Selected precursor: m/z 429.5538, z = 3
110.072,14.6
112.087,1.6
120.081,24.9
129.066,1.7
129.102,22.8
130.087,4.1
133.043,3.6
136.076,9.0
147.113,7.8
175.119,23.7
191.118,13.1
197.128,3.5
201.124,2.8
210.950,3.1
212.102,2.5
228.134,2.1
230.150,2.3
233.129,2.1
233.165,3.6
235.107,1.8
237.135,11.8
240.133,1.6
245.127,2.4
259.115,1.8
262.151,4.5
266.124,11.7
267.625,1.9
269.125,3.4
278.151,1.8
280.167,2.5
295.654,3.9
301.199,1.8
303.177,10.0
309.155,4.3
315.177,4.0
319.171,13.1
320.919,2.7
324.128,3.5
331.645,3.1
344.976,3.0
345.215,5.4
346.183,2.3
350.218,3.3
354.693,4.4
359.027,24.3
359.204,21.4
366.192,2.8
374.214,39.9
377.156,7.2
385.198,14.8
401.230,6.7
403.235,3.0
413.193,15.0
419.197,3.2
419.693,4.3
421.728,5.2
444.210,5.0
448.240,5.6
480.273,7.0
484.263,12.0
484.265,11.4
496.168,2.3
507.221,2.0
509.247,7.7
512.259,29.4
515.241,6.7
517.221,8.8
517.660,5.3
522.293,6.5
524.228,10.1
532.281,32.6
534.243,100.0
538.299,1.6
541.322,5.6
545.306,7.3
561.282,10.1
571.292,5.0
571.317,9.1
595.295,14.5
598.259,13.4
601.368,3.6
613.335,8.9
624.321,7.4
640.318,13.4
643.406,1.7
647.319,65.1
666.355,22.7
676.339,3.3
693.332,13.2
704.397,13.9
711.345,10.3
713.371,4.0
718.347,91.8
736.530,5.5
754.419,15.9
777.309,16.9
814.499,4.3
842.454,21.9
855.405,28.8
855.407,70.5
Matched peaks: 110.07 = H immonium; 112.09 = R-17 immonium; 120.08 = F immonium; 129.07 = b2; 133.04 = C(cam) immonium; 175.12 = y1; 259.12 = y4-17^2; 266.12 = b3; 267.63 = y4^2; 303.18 = y2; 374.21 = y3; 385.20 = a4; 413.19 = b4; 484.27 = a5; 512.26 = b5; 517.22 = y4-17; 534.24 = y4; 640.32 = b6
Potential peptides: {"GAHFVQLC[Carbamidomethyl]AQR": "99%"}
Mods: carbamidomethylation on C8
Molecular formula: C55H87N19O15S
Mass error: +3.6 ppm
Intensity explained: 29%
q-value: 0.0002
Protein's organism: Chlamydomonas reinhardtii
Measured neutral mass: 1285.640 Da
Another precursor seems to contribute: AFIVHADNVGSR [z=3] - 262.15 = y2; 319.17 = y3; 532.28 = y5; 718.35 = y7; 855.41 = y8

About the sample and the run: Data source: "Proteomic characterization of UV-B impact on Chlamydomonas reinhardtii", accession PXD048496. Source species: Chlamydomonas reinhardtii. Sample details: material: cells, membrane-enriched pellet; treatment: UV-B; time: 16 h; medium: High Salt Medium. Proteolysis: trypsin. Run on Q Exactive HF.